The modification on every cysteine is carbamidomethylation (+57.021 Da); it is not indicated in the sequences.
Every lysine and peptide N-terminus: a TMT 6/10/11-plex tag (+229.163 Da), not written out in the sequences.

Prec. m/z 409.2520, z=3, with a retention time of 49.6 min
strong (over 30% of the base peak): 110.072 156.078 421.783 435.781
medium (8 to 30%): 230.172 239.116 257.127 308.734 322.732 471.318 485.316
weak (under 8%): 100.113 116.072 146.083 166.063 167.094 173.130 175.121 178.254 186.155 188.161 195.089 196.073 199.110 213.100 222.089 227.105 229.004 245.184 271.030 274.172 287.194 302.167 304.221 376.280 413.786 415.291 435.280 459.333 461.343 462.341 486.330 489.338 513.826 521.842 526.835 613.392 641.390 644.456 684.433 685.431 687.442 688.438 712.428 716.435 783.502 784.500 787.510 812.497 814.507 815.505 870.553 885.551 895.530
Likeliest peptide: GKPEVTH (0.90)
PTMs: only the fixed ones | Chemical formula: C49[13C]8H94N12[15N]2O15 | Precursor error: +8.9 ppm | Bonds covered: 5 of 6 | Protein match: Copper-exporting P-type ATPase (Dhaf_3727, B8FRI3) | Measured neutral mass: 1224.734 Da | Stretches of unproven order: P3-E4
Annotated peaks: 110.07 imm H | 156.08 y1 | 199.11 internal-PE-28 | 227.11 internal-PE | 230.17 intact tag | 239.12 y2-18 | 257.13 y2 | 287.19 b1 | 322.73 b2^2+ | 435.78 b4^2+ | 485.32 b5^2+ | 526.84 b6-18^2+ | 644.46 b2 | 870.55 b4

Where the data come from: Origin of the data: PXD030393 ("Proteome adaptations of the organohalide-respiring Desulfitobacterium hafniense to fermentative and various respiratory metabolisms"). Sampled organism(s): Desulfitobacterium hafniense DCB-2. Recorded for this sample: strain: DCB-2; material: cells; extract: OFF-Gel peptide fraction; fraction: 10. Peptides were generated by digestion with trypsin. The instrument was Orbitrap Fusion Lumos, and the fragmentation method was HCD.